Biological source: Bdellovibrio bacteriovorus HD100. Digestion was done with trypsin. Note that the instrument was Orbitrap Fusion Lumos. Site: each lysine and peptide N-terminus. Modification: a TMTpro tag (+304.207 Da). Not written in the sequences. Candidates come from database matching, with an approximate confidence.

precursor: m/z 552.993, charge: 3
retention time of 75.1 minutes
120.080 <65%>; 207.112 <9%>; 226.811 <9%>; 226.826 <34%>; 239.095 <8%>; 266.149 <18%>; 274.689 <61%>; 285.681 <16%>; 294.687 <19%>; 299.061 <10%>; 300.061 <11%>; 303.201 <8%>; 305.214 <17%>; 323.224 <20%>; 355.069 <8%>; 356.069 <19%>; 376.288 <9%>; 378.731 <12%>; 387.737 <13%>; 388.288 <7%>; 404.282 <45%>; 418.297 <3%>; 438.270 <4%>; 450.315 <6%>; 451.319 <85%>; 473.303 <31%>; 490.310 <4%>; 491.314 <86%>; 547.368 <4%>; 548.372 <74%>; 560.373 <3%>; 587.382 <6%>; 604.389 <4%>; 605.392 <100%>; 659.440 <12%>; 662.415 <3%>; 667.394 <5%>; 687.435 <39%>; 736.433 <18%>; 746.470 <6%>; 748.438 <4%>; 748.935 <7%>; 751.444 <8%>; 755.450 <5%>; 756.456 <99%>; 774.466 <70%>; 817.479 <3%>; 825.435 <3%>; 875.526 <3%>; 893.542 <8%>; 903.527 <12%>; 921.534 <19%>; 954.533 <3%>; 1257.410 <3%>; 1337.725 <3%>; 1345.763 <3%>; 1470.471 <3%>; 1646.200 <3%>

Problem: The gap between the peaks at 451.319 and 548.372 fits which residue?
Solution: The observed gap, 97.053, agrees with the residue mass of proline (P), 97.053.

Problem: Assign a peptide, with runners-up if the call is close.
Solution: VSPVSFMGPK
ID confidence: very strong

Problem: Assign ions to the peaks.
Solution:
451.319 y1
548.372 y2
274.689 y2²⁺
605.392 y3
303.201 y3²⁺
736.433 y4
404.282 b1
491.314 b2
687.435 b4
774.466 b5
921.534 b6
587.382 y3-H2O
294.687 y3-NH3²⁺
473.303 b2-H2O
756.456 b5-H2O
903.527 b6-H2O
376.288 a1
560.373 a3
659.440 a4
746.470 a5
893.542 a6
120.080 F immonium
305.214 whole tag

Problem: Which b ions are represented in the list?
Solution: b1, b2, b4, b5 and b6.

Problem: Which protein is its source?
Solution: Hypothetical metallo hydrolase (Bd2858, Q6MJC3), residues 125 to 134.